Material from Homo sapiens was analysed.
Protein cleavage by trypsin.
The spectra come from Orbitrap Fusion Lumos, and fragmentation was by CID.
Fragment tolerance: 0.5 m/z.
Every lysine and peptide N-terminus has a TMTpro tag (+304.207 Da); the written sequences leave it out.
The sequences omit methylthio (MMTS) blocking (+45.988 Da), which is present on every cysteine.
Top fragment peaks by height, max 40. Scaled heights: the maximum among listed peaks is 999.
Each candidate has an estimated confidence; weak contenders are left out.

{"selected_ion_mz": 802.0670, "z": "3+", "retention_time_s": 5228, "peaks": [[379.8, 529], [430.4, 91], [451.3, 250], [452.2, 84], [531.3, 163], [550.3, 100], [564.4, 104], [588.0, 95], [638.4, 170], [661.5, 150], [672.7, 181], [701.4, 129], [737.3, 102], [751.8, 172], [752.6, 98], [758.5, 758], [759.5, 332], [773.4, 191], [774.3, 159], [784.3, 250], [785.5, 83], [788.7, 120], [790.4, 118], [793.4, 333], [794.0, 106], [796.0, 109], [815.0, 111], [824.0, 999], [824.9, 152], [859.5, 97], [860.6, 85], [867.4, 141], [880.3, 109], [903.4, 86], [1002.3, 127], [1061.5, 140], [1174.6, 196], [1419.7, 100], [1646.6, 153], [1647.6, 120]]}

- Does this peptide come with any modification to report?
  None.

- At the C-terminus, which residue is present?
  That is lysine (K).

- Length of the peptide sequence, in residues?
  It has 16 residues.

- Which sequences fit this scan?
  GCQCDVSVEDLTPPLK
Chance of being right: 99%
Next best: none close

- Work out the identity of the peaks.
  379.8 y4++ | 430.4 y5++ | 451.3 y1 | 452.2 y1 13C | 564.4 y2 | 661.5 y3 | 751.8 y11++ | 758.5 y4 | 759.5 y4 13C | 773.4 b11++ | 796.0 parent-H2O+++ | 815.0 b12-H2O++ | 824.0 b12++ | 859.5 y5 | 903.4 b5 | 1002.3 b6 | 1646.6 b12 | 1647.6 b12 13C